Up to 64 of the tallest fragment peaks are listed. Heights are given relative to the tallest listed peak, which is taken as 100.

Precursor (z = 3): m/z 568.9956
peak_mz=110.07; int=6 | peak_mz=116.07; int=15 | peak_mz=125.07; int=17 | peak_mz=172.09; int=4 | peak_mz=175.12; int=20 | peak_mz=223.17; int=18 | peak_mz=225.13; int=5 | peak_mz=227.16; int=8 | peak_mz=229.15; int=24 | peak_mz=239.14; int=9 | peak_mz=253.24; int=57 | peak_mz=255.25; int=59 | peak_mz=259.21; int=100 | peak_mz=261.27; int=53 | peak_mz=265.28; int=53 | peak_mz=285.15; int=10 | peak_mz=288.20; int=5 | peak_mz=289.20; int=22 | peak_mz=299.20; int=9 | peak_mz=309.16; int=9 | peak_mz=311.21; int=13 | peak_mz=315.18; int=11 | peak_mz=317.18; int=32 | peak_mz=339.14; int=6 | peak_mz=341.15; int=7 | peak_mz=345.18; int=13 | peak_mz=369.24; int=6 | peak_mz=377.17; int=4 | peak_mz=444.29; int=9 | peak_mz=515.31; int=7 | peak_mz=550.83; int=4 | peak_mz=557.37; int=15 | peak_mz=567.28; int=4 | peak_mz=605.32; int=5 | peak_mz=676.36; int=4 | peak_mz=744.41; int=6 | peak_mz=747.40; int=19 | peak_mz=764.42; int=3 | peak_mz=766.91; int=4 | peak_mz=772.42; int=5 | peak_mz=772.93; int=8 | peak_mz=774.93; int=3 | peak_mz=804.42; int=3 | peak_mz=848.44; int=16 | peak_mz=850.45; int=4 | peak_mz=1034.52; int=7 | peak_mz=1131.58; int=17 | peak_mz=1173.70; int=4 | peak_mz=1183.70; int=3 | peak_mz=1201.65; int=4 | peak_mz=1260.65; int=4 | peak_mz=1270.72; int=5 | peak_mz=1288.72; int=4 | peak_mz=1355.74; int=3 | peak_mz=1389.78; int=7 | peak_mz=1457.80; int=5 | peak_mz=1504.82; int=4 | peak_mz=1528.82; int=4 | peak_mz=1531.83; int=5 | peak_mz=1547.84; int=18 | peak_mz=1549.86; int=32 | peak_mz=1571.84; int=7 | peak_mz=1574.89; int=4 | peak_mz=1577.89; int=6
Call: [TMTpro]-RIPWTAATSELR
Confidence: 99%
Modified residues: a TMTpro tag on the N-terminus; Chemical formula: C70[13C]7H126N20[15N]2O21; Precursor error: +0.4 ppm; Matched intensity: 15%; Backbone bonds with an ion: 9 of 11; From protein: SRA stem-loop-interacting RNA-binding protein, mitochondrial isoform X1 (Slirp, A0A9J7JPW5); Species: Cricetulus griseus; Precursor neutral mass: 1703.965 Da; Residues the ladder does not order: R1-I2, T8-S9
Peak labels:
peak_mz=110.07; int=6; id=? | peak_mz=116.07; int=15; id=? | peak_mz=125.07; int=17; id=? | peak_mz=172.09; int=4; id=? | peak_mz=175.12; int=20; id=y1+ | peak_mz=223.17; int=18; id=? | peak_mz=225.13; int=5; id=? | peak_mz=227.16; int=8; id=? | peak_mz=229.15; int=24; id=? | peak_mz=239.14; int=9; id=? | peak_mz=253.24; int=57; id=? | peak_mz=255.25; int=59; id=? | peak_mz=259.21; int=100; id=? | peak_mz=261.27; int=53; id=? | peak_mz=265.28; int=53; id=? | peak_mz=285.15; int=10; id=? | peak_mz=288.20; int=5; id=y2+ | peak_mz=289.20; int=22; id=? | peak_mz=299.20; int=9; id=? | peak_mz=309.16; int=9; id=? | peak_mz=311.21; int=13; id=? | peak_mz=315.18; int=11; id=? | peak_mz=317.18; int=32; id=? | peak_mz=339.14; int=6; id=? | peak_mz=341.15; int=7; id=? | peak_mz=345.18; int=13; id=? | peak_mz=369.24; int=6; id=? | peak_mz=377.17; int=4; id=? | peak_mz=444.29; int=9; id=? | peak_mz=515.31; int=7; id=b6++ | peak_mz=550.83; int=4; id=b7++ | peak_mz=557.37; int=15; id=b2-NH3+ | peak_mz=567.28; int=4; id=? | peak_mz=605.32; int=5; id=y5+ | peak_mz=676.36; int=4; id=y6+ | peak_mz=744.41; int=6; id=? | peak_mz=747.40; int=19; id=y7+ | peak_mz=764.42; int=3; id=? | peak_mz=766.91; int=4; id=? | peak_mz=772.42; int=5; id=? | peak_mz=772.93; int=8; id=? | peak_mz=774.93; int=3; id=? | peak_mz=804.42; int=3; id=? | peak_mz=848.44; int=16; id=y8+ | peak_mz=850.45; int=4; id=? | peak_mz=1034.52; int=7; id=y9+ | peak_mz=1131.58; int=17; id=y10+ | peak_mz=1173.70; int=4; id=? | peak_mz=1183.70; int=3; id=b8-H2O+ | peak_mz=1201.65; int=4; id=? | peak_mz=1260.65; int=4; id=? | peak_mz=1270.72; int=5; id=b9-H2O+ | peak_mz=1288.72; int=4; id=b9+ | peak_mz=1355.74; int=3; id=? | peak_mz=1389.78; int=7; id=? | peak_mz=1457.80; int=5; id=? | peak_mz=1504.82; int=4; id=? | peak_mz=1528.82; int=4; id=? | peak_mz=1531.83; int=5; id=? | peak_mz=1547.84; int=18; id=? | peak_mz=1549.86; int=32; id=? | peak_mz=1571.84; int=7; id=? | peak_mz=1574.89; int=4; id=? | peak_mz=1577.89; int=6; id=?

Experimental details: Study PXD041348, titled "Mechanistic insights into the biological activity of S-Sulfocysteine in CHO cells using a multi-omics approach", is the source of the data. The biological material was derived from Cricetulus griseus. Experimental condition: run type: fraction series; strain: CHO-K1 GS; material: cells; extract: tryptic peptides, high pH reversed-phase fraction; fraction: fraction 4. Proteolysis was carried out with trypsin. The instrument was timsTOF Pro.